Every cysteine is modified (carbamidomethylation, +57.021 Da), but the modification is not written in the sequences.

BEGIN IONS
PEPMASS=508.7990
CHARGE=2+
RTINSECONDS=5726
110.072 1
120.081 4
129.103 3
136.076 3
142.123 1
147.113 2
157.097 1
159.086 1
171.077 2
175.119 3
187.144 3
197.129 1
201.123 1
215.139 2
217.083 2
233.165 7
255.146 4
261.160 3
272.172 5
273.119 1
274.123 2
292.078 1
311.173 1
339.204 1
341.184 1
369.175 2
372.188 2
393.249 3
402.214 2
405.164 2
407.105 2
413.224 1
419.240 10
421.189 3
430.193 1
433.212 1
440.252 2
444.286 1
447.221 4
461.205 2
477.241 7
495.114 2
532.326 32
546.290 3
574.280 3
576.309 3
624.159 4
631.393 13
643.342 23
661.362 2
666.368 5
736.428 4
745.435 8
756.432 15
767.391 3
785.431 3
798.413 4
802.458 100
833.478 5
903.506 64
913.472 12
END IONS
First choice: LTGNVLFPR
How sure: almost certain
Could also be: none found
Mods: none; Chemical formula: C47H77N13O12; Calculated mass: 1015.5815 Da; Mass error: +1.9 ppm; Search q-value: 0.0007; Organism: Toxoplasma gondii; Observed mass: 1015.583 Da; Specificity: one end was not made by the enzyme; Order taken from the database: G3-N4
Ions assigned: 120.081 (imm F); 175.119 (y1); 187.144 (a2); 197.129 (b2-H2O); 215.139 (b2); 233.165 (int. LF-CO); 255.146 (y2-NH3); 261.160 (int. LF); 272.172 (y2); 273.119 (int. TGN); 369.175 (b4-NH3); 372.188 (int. TGNV); 402.214 (y3-NH3); 419.240 (y3); 532.326 (y4); 631.393 (y5); 785.431 (y7-NH3); 802.458 (y7); 903.506 (y8)

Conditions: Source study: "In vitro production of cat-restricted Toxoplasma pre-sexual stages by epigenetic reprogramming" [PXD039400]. Species listed for the study: Homo sapiens and Toxoplasma gondii RH. Sample details: strain: RH AP2XII-1 mAID / AP2XI-2 mAID; material: infected human foreskin fibroblast cells; genotype: AP2XII-1 and AP2XI-2 conditional double knockdown (auxin-inducible degron); treatment: indole-3-acetic acid (AP2 depletion); time: 48 h; medium: DMEM with 10% fetal bovine serum. The protein sample was treated with trypsin for digestion. Acquisition instrument: Q Exactive HF.